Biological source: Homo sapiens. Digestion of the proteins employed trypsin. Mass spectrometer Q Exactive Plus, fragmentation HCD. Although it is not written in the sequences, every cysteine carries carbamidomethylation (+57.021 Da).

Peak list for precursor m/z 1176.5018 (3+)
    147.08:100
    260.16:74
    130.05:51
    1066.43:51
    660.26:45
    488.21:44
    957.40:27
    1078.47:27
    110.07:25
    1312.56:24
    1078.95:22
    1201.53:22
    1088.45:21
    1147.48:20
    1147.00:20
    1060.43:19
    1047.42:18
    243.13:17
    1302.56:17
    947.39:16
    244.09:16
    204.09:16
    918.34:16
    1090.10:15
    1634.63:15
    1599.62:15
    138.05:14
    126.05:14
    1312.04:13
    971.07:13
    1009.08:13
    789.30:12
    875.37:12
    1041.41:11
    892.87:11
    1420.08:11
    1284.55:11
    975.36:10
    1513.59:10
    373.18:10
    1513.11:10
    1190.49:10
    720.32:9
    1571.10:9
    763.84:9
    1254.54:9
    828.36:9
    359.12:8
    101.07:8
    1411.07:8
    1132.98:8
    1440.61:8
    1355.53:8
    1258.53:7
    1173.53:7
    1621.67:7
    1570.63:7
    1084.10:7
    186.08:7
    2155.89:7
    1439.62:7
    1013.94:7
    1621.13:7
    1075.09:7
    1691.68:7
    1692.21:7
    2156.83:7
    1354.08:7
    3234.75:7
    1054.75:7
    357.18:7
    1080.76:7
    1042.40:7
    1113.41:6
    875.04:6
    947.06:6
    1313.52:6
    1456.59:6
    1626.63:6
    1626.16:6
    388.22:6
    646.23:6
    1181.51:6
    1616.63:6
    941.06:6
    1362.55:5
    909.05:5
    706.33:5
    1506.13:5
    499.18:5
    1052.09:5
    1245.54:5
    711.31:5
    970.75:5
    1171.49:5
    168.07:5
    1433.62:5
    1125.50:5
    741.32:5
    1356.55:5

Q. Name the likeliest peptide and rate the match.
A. TRDDGDEEGLLTHSEEELEHSQDTDADDGALQ
P(correct): 99%

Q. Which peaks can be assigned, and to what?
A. immonium Q 101.07; immonium H 110.07; y1-NH3 130.05; y1 147.08; y2-NH3 243.13; internal QD 244.09; y2 260.16; internal DGAL 357.18; internal ADDG 359.12; b3 373.18; y4 388.22; b4 488.21; b6 660.26; b13-H2O++ 711.31; b13++ 720.32; b14++ 763.84; b7 789.30; b15++ 828.36; b16++ 892.87; b8 918.34; b17++ 957.40; b9 975.36; b18++ 1013.94; b19++ 1078.47; b10 1088.45; b20++ 1147.00; a11 1173.53; b21-H2O++ 1181.51; b21++ 1190.49; b11 1201.53; b22-H2O++ 1245.54; b22++ 1254.54; b12-H2O 1284.55; b12 1302.56; b23++ 1312.04; b24-NH3++ 1354.08; y13-NH3 1355.53; b25-H2O++ 1411.07; b25++ 1420.08; b13 1439.62; b27++ 1513.11; b28++ 1570.63; b30-NH3++ 1626.16; b19 2155.89

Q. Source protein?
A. RNA-binding protein Raly (RALY, Q9UKM9), residues 275 to 306.